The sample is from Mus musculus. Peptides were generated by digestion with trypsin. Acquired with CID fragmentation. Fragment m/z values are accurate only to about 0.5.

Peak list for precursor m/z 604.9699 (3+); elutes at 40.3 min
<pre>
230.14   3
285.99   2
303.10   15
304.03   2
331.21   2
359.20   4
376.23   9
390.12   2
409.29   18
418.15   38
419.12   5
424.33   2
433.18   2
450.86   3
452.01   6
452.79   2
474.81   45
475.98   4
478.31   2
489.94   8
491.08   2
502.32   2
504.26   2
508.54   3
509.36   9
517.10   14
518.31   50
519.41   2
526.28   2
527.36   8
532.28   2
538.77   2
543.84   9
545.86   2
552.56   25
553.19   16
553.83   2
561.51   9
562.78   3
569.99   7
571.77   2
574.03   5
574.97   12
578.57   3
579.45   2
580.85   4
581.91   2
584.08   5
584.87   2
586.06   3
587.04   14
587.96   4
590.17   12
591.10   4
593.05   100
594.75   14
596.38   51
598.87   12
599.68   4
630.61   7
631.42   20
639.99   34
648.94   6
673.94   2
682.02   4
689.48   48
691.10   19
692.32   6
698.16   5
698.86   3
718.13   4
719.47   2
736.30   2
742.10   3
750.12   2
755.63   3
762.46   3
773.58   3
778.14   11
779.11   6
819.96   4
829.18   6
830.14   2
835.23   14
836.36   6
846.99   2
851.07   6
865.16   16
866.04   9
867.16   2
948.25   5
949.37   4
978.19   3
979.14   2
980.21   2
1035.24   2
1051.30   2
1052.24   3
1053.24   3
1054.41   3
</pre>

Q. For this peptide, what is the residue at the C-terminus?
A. It is arginine (R).

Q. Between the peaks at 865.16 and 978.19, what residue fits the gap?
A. A gap of 113.03 fits leucine or isoleucine (L/I), residue mass 113.08.

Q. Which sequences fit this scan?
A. [+229.1629]-SGSGMSVISSSSVDQR
How sure: very strong
Alternatives: none found

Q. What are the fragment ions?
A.
- y2, 303.10
- y3, 418.15
- y3 iso1, 419.12
- b8²⁺, 474.81
- b9-H2O²⁺, 509.36
- y4, 517.10
- b9²⁺ or b4, 518.31
- b10-H2O²⁺, 552.56
- b10²⁺, 561.51
- y5-NH3, 587.04
- y5-NH3 iso1, 587.96
- b11-H2O²⁺, 596.38
- prec-H2O³⁺, 598.87
- b12-H2O²⁺, 639.99
- b13-H2O²⁺, 689.48
- y6, 691.10
- y7, 778.14
- y7 iso1, 779.11
- b7, 835.23
- b7 iso1, 836.36
- y8, 865.16
- y8 iso1, 866.04
- b8, 948.25
- b8 iso1, 949.37
- y9, 978.19
- y9 iso1, 979.14
- b9, 1035.24